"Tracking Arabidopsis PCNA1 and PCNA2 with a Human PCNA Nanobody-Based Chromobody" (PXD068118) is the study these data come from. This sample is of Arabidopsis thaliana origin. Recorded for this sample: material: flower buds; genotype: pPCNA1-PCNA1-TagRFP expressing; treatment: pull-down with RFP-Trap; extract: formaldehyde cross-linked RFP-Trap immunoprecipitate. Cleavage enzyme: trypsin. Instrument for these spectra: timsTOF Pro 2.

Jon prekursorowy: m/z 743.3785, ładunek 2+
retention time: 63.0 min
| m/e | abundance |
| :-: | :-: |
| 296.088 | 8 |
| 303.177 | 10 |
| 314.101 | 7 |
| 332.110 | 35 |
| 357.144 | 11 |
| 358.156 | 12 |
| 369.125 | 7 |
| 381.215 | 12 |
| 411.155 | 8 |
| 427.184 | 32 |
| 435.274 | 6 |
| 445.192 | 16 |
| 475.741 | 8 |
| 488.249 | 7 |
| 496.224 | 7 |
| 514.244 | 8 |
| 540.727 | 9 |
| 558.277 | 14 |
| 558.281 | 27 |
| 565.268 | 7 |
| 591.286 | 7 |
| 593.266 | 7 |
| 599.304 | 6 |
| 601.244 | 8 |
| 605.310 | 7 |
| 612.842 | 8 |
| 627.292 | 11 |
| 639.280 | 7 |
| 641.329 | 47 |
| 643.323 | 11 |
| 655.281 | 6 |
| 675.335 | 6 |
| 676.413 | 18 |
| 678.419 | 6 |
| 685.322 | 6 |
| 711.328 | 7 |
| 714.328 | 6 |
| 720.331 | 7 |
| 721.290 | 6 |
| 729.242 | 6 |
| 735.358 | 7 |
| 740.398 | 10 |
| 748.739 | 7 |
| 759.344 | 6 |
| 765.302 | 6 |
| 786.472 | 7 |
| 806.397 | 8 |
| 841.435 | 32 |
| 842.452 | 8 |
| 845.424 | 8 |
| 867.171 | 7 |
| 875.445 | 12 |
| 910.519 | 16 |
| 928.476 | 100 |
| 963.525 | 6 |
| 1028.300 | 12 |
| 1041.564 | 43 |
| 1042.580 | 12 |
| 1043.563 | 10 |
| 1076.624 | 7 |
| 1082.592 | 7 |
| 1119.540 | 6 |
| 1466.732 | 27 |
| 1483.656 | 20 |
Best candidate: DDTLLSSIPYYAK
P(correct): 99%
Mods: none | Molecular formula: C68H104N14O23 | Calculated mass: 1484.7399 Da | Precursor mass error: +1.7 ppm | Intensity explained: 40% | Backbone bonds with an ion: 5 of 12 | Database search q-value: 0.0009 | Precursor neutral mass: 1484.742 Da | Termini: one end was not made by the enzyme | Order taken from the database: D1-T3, S6-I8, P9-Y10, Y11-K13
Peaks accounted for: 381.215 (y3); 641.329 (y5); 928.476 (y8); 1041.564 (y9); 332.110 (b3); 445.192 (b4); 558.277 (b5); 845.424 (b8); 314.101 (b3-H2O); 427.184 (b4-H2O); 627.292 (b6-H2O); 714.328 (b7-H2O)